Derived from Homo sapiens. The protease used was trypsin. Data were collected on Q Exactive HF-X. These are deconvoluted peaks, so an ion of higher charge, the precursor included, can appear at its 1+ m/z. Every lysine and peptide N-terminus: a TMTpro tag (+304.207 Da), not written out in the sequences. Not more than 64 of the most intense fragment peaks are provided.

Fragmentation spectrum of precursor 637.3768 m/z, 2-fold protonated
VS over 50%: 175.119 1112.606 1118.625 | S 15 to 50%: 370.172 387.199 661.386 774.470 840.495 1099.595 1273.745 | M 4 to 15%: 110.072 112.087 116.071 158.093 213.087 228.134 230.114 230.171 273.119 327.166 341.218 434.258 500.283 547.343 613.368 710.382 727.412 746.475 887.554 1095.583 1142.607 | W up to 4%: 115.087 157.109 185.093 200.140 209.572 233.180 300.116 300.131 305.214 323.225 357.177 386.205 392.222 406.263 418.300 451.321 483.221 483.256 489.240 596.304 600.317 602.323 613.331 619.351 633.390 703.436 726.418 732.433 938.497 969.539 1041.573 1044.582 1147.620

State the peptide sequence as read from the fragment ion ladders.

The precursor ion (m/z 637.3768, charge 2+) has a neutral mass of 1272.739 Da.

Start at 19.018 (water plus a proton) and follow the y series from the C-terminus:
y1 175.119: +156.101 = R
y3 387.199: +212.080 = maybe D + P; order not shown
y4 500.283: +113.084 = L/I
y5 613.368: +113.085 = L/I
y6 727.412: +114.044 = N
y7 840.495: +113.083 = L/I
Spacing between the final y ion and MH+: 433.25 = E with the terminal +304.21

We read the b series from the N-terminus, starting from a proton (1.007):
b1 434.258: +433.251 = E with the terminal +304.21
b2 547.343: +113.085 = L/I
b3 661.386: +114.043 = N
b4 774.470: +113.084 = L/I
b5 887.554: +113.084 = L/I
Subtract the last b ion from the whole peptide (MH+, less water): 368.18 = unidentified residues

So far the sequence reads ELNLL<gap 212.080>R, with masses in place of the unread parts. Leu and Ile weigh the same, so both are written L.

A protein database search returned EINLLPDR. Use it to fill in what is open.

212.080 = PD (calculated 212.080)
Whole peptide: calculated 1272.736 Da, measured 1272.739.

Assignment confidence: confident, 99%
Annotation:
175.12 y1
387.20 y3
500.28 y4
613.37 y5
727.41 y6
840.50 y7
434.26 b1
547.34 b2
661.39 b3
774.47 b4
887.55 b5
157.11 y1-H2O
158.09 y1-NH3
273.12 y2-NH3
370.17 y3-NH3
483.26 y4-NH3
710.38 y6-NH3
406.26 a1
633.39 a3
746.48 a4
1273.75 precursor
185.09 int(PD-CO)
200.14 int(IN-CO)
213.09 int(PD)
228.13 int(IN)
341.22 int(INL)
112.09 imm(R-NH3)
305.21 cleaved tag